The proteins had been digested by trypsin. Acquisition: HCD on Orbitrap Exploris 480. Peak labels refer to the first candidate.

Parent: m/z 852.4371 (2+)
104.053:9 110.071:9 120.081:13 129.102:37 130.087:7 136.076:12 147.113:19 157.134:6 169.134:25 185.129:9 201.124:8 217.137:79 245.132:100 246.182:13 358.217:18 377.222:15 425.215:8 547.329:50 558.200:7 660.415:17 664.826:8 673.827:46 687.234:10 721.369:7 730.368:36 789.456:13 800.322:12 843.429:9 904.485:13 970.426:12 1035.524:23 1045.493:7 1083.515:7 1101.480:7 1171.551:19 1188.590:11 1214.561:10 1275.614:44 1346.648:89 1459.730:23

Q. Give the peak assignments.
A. 104.053: M immonium, 110.071: H immonium, 129.102: y1-H2O, 130.087: y1-NH3, 147.113: y1, 157.134: int. IA-CO, 185.129: int. IA, 217.137: a2, 245.132: b2, 246.182: y2, 358.217: b3, 377.222: y3, 547.329: y5, 660.415: y6, 664.826: y12-H2O^2, 673.827: y12^2, 721.369: y13-H2O^2, 730.368: y13^2, 789.456: y7, 843.429: prec-H2O^2, 904.485: y8, 1171.551: y10-NH3, 1214.561: b11, 1275.614: y11, 1346.648: y12, 1459.730: y13

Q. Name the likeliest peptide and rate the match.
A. IMIASHM(ox)DEIGLMVK (98%)

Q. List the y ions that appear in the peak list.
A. y1, y2, y3, y5, y6, y7, y8, y11, y12 and y13.

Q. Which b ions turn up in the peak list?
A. b2, b3 and b11.

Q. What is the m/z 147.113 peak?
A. For m/z 147.113, the assignment is y1: the last residue (K), charge 1+.